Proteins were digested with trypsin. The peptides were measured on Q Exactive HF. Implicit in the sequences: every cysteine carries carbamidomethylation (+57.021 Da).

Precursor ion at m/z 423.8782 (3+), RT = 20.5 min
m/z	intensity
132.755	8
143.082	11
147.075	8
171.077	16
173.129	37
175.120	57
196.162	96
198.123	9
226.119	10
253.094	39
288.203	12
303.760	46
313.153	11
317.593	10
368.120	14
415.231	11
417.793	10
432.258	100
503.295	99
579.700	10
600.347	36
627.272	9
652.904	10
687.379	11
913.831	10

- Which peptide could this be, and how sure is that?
  SKDHDSPAGSIR, 0.99

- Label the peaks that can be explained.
  y1 = 175.120; b2-H2O = 198.123; internal-PAG = 226.119; internal-DH = 253.094; y2 = 288.203; b3-H2O = 313.153; internal-DHD = 368.120; y4-NH3 = 415.231; y4 = 432.258; y5 = 503.295; y6 = 600.347; y7 = 687.379

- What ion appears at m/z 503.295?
  The m/z 503.295 peak is y5, meaning the last 5 residues (AGSIR), charge 1+.